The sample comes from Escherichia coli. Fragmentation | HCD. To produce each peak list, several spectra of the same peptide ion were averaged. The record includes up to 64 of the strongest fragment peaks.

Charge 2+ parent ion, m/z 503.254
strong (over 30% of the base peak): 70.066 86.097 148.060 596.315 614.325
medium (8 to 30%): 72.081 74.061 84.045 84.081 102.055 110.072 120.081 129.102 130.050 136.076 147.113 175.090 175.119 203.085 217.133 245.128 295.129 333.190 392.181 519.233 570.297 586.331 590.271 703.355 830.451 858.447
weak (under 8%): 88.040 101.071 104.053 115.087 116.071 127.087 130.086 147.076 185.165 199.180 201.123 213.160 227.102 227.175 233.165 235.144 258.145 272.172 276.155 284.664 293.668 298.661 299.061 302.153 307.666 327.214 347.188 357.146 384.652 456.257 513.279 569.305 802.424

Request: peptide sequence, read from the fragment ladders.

A neutral mass of 1004.493 Da follows from the precursor at m/z 503.254 with charge 2+.

y fragments, read from the C-terminus, starting with one water and one proton (19.018):
y1 148.060: +129.042 = E
y2 295.129: +147.069 = F
y3 392.181: +97.052 = P
From the final y ion to the whole peptide (MH+): 613.32 = a gap, not read here

Beginning at a proton (1.007), read the b ions from the N-terminus:
b? 327.214: +326.207 = a gap, not read here
b? 456.257: +129.043 = E
b? 513.279: +57.022 = G
b? 614.325: +101.046 = T
b? 858.447: +244.122 = a gap that may be F + P, or L/I + M (this step gives no order)
From the final b ion to the whole peptide (MH+ minus water): 129.04 = E

From these steps alone: <gap 326.207>EGTPFE.

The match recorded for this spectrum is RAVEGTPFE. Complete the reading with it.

326.207 Da is RAV, whose residues add up to 326.207.
The peptide's calculated mass is 1004.493 Da.

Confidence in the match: 0.99
Ion assignments:
148.06 → y1 +E
295.13 → y2 +F
392.18 → y3 +P
327.21 → b3 +RAV
456.26 → b4 +E
513.28 → b5 +G
614.33 → b6 +T
307.67 → b6^2+
858.45 → b8 +PF
130.05 → y1-H2O
596.32 → b6-H2O
298.66 → b6-H2O^2+
347.19 → b7-H2O^2+
586.33 → a6
830.45 → a8
217.13 → int. PF-CO
245.13 → int. PF
70.07 → P immonium
72.08 → V immonium
74.06 → T immonium
84.05 → E-H2O immonium
102.06 → E immonium
120.08 → F immonium